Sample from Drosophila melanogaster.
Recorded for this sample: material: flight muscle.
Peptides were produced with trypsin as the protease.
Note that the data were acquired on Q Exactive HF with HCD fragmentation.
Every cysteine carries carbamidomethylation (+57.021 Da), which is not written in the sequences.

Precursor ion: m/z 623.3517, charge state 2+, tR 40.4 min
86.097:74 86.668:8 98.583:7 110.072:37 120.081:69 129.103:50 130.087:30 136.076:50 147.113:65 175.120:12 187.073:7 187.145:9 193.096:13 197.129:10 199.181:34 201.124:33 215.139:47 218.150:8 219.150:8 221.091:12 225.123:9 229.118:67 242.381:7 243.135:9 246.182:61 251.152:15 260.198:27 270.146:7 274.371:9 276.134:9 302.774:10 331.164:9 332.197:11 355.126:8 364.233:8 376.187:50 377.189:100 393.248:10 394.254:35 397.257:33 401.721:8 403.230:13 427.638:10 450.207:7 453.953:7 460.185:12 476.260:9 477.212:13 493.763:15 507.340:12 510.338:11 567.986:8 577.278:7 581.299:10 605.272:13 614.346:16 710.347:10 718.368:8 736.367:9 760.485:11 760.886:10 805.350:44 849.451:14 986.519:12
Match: ELNEHLIHIK [almost certain]
Mods: none; Calculated monoisotopic mass: 1244.6877 Da; Explained intensity: 36%; Bond coverage: 6 of 9; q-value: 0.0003; Protein match: Laminin subunit beta-1 (LanB1, P11046); Protein positions: 1768-1777; Taxon: Drosophila melanogaster; Precursor neutral mass: 1244.689 Da
Fragment matches: imm L/I = 86.097, y1 = 147.113, y1-H2O = 129.103, a2 = 215.139, imm H = 110.072, y3 = 397.257, y1-NH3 = 130.087, y2 = 260.198, precursor-H2O++ = 614.346, b8++ = 493.763, b7 = 849.451, b5-H2O = 605.272, b8 = 986.519, y6 = 760.485, y4 = 510.338, b2-H2O = 225.123, b6 = 736.367, b2 = 243.135, HLI internal = 364.233